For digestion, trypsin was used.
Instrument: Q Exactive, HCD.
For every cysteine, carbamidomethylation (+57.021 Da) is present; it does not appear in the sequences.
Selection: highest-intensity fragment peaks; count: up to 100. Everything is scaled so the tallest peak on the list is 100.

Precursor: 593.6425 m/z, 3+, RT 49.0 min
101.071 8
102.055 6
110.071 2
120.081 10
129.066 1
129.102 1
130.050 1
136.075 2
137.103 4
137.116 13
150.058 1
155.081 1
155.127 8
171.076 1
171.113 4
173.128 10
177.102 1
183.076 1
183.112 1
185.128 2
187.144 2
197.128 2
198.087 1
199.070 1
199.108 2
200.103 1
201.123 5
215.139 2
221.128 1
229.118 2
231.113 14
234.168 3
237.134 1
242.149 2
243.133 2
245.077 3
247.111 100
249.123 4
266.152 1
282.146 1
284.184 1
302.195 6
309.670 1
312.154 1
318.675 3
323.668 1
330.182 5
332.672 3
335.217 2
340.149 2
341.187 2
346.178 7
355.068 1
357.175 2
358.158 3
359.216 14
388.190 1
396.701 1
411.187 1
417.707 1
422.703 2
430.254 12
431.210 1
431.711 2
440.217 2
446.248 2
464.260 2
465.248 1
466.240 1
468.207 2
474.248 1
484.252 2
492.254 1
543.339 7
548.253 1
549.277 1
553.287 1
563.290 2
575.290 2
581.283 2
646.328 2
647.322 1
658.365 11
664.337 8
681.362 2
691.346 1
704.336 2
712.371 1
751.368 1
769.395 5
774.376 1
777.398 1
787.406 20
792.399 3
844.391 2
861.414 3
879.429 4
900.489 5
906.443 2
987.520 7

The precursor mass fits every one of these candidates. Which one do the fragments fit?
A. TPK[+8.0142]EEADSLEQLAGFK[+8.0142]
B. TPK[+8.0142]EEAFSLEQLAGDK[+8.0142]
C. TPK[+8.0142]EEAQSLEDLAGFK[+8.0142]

Which one? C, TPK[+8.0142]EEAQSLEDLAGFK[+8.0142]. How many b and y ions match? 10 for A, 7 for B and 18 for C.

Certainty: very strong
Peak identities:
  101.071 Q immonium
  102.055 E immonium
  120.081 F immonium
  137.116 y1-H2O
  155.127 y1
  171.113 a2
  199.108 b2
  242.149 int(LAG)
  284.184 y2-H2O
  302.195 y2
  323.668 b6-H2O++
  332.672 b6++
  335.217 b3
  340.149 int(LED-H2O)
  357.175 int(DLAG)
  358.158 int(LED)
  359.216 y3
  388.190 b7-NH3++
  396.701 b7++
  430.254 y4
  431.210 b8-H2O++
  440.217 b8++
  446.248 b4-H2O
  464.260 b4
  466.240 int(K[+8.0142]EEA)
  492.254 int(PK[+8.0142]EE)
  543.339 y5
  563.290 int(PK[+8.0142]EEA)
  575.290 b5-H2O
  646.328 b6-H2O
  658.365 y6
  664.337 b6
  691.346 int(PK[+8.0142]EEAQ)
  769.395 y7-H2O
  787.406 y7
  792.399 b7
  861.414 b8-H2O
  879.429 b8
  900.489 y8
  987.520 y9